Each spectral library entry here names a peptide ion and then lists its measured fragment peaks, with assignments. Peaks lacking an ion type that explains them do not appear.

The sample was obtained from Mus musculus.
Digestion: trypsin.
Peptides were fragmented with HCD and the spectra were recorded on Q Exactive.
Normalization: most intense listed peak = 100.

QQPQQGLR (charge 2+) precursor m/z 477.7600
70.066 100 imm P
84.045 22 imm Q-NH3
86.097 13 imm L/I
101.071 19 a_1+
112.087 7 imm R-NH3
175.119 25 y_1+
239.114 21 b_2-H2O+
240.097 25 b_2-NH3+
257.125 6 b_2+
345.225 14 y_3+
349.701 28 y_6++
468.754 28 precursor-H2O++
473.283 14 y_4+
601.344 4 y_5+
698.394 82 y_6+
Certainty: very high, 99%